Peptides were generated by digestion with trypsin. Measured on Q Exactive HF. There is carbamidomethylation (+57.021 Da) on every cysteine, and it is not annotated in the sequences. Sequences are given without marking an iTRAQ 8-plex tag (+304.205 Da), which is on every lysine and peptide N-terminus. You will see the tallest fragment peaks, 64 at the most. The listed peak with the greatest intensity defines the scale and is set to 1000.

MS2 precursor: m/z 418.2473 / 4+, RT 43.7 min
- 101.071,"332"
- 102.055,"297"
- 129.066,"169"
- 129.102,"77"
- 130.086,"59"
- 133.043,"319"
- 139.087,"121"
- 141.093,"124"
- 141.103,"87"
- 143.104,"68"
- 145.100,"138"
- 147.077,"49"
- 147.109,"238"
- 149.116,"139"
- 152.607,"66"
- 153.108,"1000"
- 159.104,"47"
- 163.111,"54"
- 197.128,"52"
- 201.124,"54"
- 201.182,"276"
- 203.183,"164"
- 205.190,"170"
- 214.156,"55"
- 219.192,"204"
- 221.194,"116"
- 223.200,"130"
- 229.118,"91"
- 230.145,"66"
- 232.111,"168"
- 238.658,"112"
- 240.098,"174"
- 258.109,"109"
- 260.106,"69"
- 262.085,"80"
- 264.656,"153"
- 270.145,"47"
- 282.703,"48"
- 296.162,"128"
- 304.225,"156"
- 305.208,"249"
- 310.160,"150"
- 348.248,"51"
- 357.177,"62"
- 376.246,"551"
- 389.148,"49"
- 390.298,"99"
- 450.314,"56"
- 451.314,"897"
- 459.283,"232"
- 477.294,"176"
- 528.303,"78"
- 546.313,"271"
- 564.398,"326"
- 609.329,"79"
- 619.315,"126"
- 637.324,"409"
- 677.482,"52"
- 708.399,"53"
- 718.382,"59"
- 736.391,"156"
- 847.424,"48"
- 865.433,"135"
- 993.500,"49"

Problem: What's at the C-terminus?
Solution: The residue is lysine (K).

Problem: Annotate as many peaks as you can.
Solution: 451.314 (y1), 564.398 (y2), 282.703 (y2^2), 677.482 (y3), 376.246 (b1), 477.294 (b2), 637.324 (b3), 736.391 (b4), 865.433 (b5), 459.283 (b2-H2O), 619.315 (b3-H2O), 718.382 (b4-H2O), 847.424 (b5-H2O), 609.329 (a3), 708.399 (a4), 357.177 (internal VEQ), 389.148 (internal CVE), 101.071 (imm. Q), 102.055 (imm. E), 133.043 (imm. C(cam)), 305.208 (intact tag)

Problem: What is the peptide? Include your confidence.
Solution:
1. ATCVEQILK (firm)

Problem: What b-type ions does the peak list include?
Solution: b1, b2, b3, b4 and b5.